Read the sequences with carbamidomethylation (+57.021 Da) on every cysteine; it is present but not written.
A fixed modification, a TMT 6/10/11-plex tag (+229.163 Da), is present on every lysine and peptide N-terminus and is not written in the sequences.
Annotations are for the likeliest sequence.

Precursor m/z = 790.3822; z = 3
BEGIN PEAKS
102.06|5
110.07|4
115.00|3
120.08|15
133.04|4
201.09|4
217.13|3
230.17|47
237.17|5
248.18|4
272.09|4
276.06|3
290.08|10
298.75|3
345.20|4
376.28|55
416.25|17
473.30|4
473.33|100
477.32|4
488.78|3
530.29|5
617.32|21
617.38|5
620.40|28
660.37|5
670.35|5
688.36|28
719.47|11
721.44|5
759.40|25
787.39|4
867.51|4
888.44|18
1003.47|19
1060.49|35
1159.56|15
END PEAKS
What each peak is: 102.06 immonium E, 120.08 immonium F, 133.04 immonium C(cam), 201.09 internal AE, 230.17 whole tag, 237.17 y2²⁺, 276.06 internal DC, 290.08 internal CE, 376.28 y1, 416.25 b1, 473.33 y2, 530.29 b2, 617.32 b3, 620.40 y3, 660.37 a4, 670.35 b4-H2O, 688.36 b4, 719.47 y4, 759.40 b5, 888.44 b6, 1003.47 b7, 1060.49 b8, 1159.56 b9
Proposed peptide: WNSAAEDGVSDCEVFPK
Confidence in the match: confident, 99%
Other possibilities: none found
Precursor mass error: -6.9 ppm; Cleavages seen: 13 of 16; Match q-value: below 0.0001; Source protein: Heat shock 70 kDa protein 4 (hspa4b, Q7ZUM5); Position in protein: 406-422; Order taken from the database: S10-E13

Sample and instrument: The sample analysed here came from Danio rerio. Recorded for this sample: material: testis; time: 21 days exposure. The digestion used trypsin. Instrument of acquisition: Q Exactive.